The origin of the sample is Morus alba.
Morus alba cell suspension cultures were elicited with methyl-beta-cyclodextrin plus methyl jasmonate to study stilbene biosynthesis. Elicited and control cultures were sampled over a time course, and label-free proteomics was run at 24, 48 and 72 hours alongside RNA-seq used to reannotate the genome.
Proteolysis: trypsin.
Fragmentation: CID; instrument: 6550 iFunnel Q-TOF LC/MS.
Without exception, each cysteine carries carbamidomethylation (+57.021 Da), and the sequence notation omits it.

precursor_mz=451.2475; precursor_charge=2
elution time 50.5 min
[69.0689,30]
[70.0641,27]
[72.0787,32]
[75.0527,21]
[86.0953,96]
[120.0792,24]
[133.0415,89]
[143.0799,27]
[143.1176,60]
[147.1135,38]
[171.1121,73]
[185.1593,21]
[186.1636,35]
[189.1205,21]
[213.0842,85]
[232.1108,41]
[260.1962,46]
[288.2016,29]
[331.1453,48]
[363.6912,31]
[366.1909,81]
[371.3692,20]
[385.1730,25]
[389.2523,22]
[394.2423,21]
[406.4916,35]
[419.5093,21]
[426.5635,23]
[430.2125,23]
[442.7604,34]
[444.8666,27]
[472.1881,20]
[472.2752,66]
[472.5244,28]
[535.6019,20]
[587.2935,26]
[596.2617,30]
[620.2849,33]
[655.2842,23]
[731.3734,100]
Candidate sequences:
1. IGCVPDLK: strong, 95%
Elemental formula: C39H68N10O12S; Monoisotopic mass: 900.4739 Da; Mass error: +7.3 ppm; Intensity explained: 51%; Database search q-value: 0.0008; Measured neutral mass: 900.480 Da; Order not fixed by the main ion series: I1-G2, P5-D6
Interpreted peaks:
[69.0689,30] = unknown
[70.0641,27] = imm(P)
[72.0787,32] = imm(V)
[75.0527,21] = unknown
[86.0953,96] = imm(L/I)
[120.0792,24] = unknown
[133.0415,89] = imm(C(cam))
[143.0799,27] = unknown
[143.1176,60] = a2
[147.1135,38] = y1
[171.1121,73] = b2
[185.1593,21] = unknown
[186.1636,35] = unknown
[189.1205,21] = unknown
[213.0842,85] = unknown
[232.1108,41] = unknown
[260.1962,46] = y2
[288.2016,29] = unknown
[331.1453,48] = b3
[363.6912,31] = unknown
[366.1909,81] = y6++
[371.3692,20] = unknown
[385.1730,25] = unknown
[389.2523,22] = unknown
[394.2423,21] = unknown
[406.4916,35] = unknown
[419.5093,21] = unknown
[426.5635,23] = unknown
[430.2125,23] = b4
[442.7604,34] = unknown
[444.8666,27] = unknown
[472.1881,20] = int CVPD
[472.2752,66] = y4
[472.5244,28] = unknown
[535.6019,20] = unknown
[587.2935,26] = unknown
[596.2617,30] = unknown
[620.2849,33] = unknown
[655.2842,23] = unknown
[731.3734,100] = y6